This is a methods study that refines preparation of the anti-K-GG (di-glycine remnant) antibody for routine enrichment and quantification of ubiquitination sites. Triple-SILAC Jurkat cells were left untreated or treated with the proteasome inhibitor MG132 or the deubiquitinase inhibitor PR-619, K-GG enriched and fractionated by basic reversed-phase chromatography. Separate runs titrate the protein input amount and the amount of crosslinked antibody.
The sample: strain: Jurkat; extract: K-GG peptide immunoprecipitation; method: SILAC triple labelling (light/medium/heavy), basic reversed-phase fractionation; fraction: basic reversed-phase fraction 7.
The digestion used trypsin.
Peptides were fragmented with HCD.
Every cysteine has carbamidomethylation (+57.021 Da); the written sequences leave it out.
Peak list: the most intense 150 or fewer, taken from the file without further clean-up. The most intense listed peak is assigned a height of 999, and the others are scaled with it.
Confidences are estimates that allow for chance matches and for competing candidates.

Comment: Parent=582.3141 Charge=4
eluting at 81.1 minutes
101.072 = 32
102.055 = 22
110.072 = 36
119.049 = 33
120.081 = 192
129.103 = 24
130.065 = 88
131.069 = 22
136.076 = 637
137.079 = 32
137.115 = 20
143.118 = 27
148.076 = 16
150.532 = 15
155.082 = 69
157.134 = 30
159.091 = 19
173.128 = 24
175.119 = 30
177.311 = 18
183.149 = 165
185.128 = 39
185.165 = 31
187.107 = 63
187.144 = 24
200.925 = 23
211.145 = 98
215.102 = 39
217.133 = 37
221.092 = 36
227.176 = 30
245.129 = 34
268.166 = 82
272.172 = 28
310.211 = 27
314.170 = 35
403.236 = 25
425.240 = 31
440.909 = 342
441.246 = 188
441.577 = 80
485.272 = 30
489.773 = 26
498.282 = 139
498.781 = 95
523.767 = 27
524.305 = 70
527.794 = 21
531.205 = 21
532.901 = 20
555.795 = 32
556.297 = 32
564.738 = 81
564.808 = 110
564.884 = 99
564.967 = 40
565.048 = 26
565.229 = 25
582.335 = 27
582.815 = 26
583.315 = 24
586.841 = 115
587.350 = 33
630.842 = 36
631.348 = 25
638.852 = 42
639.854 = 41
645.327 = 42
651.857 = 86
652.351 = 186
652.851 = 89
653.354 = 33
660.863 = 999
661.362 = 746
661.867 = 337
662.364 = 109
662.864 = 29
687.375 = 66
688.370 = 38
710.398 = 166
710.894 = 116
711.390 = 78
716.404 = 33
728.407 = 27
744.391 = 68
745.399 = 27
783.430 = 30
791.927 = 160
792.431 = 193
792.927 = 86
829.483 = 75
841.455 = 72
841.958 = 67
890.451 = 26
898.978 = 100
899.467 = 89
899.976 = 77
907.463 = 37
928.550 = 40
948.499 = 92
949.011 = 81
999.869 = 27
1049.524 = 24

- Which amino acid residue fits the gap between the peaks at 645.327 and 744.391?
  Gap of 99.064 observed, consistent with residue mass 99.068 for valine (V).

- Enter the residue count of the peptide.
  19 residues.

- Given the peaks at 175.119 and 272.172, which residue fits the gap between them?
  The gap amounts to 97.053; the matching residue is proline (P) at residue mass 97.053.

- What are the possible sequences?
  YGPIVDVYVPLDFYTRRPR (firm)

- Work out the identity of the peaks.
  175.119 y_1; 272.172 y_2; 498.282 y_7 2+; 555.795 y_8 2+; 660.863 y_10 2+; 440.909 y_10 3+; 710.398 y_11 2+; 791.927 y_12 2+; 841.455 y_13 2+; 898.978 y_14 2+; 948.499 y_15 2+; 221.092 b_2; 645.327 b_6; 744.391 b_7; 907.463 b_8; 489.773 y_7-NH3 2+; 651.857 y_10-H2O 2+; 652.351 y_10-NH3 2+; 890.451 y_14-NH3 2+; 155.082 int GP; 183.149 int PI-CO; 187.107 int VD-CO; 211.145 int PI; 215.102 int VD; 268.166 int GPI; 310.211 int PIV; 314.170 int VDV; 425.240 int PIVD; 524.305 int PIVDV; 687.375 int PIVDVY; 120.081 imm. F; 136.076 imm. Y; 137.079 imm. Y iso1; 441.246 y_10 3+ iso1; 441.577 y_10 3+ iso2; 498.781 y_7 2+ iso1; 556.297 y_8 2+ iso1; 652.851 y_10-NH3 2+ iso1; 653.354 y_10-NH3 2+ iso2; 661.362 y_10 2+ iso1; 661.867 y_10 2+ iso2; 662.364 y_10 2+ iso3; 710.894 y_11 2+ iso1; 711.390 y_11 2+ iso2; 745.399 b_7 iso1; 792.431 y_12 2+ iso1; 792.927 y_12 2+ iso2; 841.958 y_13 2+ iso1

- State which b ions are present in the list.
  b2, b6, b7 and b8.

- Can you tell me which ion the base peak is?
  m/z 660.863 represents y_10 2+, namely the last 10 residues (PLDFYTRRPR), charge 2+.

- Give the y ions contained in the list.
  y1, y2, y7, y8, y10, y11, y12, y13, y14 and y15.

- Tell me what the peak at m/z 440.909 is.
  The ion y_10 3+ accounts for m/z 440.909: the last 10 residues (PLDFYTRRPR), charge 3+.